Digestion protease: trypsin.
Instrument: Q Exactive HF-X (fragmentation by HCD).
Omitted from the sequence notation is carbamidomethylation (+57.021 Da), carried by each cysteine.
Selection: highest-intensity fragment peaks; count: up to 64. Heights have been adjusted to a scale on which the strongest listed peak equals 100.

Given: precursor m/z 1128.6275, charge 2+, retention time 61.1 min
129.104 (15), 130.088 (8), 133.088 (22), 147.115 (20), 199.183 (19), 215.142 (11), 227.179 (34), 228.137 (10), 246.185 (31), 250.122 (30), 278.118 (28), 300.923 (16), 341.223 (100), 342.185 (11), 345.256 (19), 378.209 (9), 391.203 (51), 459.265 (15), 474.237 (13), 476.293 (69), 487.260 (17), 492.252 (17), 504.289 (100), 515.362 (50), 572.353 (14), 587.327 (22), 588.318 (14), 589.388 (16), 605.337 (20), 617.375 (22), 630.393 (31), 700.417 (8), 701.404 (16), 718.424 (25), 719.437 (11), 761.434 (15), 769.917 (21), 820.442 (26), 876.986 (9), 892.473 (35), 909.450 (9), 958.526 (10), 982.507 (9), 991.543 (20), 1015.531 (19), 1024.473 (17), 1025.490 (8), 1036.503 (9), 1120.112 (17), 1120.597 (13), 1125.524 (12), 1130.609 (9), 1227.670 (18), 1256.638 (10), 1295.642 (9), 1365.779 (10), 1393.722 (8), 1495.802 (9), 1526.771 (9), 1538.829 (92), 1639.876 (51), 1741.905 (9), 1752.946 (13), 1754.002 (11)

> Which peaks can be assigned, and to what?
y1 (147.115) | y2 (246.185) | y3 (345.256) | y5 (515.362) | y6 (630.393) | y7 (761.434) | y8 (892.473) | y9 (991.543) | y11 (1227.670) | y14 (1538.829) | y14^2 (769.917) | y15 (1639.876) | y15^2 (820.442) | y16^2 (876.986) | y17^2 (958.526) | y18^2 (1015.531) | b2 (227.179) | b3 (341.223) | b4 (504.289) | b5 (617.375) | b6 (718.424) | y1-H2O (129.104) | y1-NH3 (130.088) | b4-NH3 (487.260) | b6-H2O (700.417) | b6-NH3 (701.404) | a2 (199.183) | a4 (476.293) | parent-NH3^2 (1120.112) | internal IT (215.142) | internal LN (228.137) | internal NY-CO (250.122) | internal NY (278.118) | internal YIT (378.209) | internal LNY (391.203) | internal NYIT (492.252)

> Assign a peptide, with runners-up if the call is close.
LLNYITPDVVHVMMN[Deamidated]GIVVK
Estimated confidence: very high

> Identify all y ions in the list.
y1, y2, y3, y5, y6, y7, y8, y9, y11, y14, y15, y16, y17 and y18.

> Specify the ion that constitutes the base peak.
What appears at m/z 341.223 is b3, namely the first 3 residues (LLN), charge 1+.

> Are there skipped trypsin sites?
Zero missed sites.

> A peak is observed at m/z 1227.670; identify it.
m/z 1227.670 represents y11, namely the last 11 residues (VHVMMNGIVVK), charge 1+.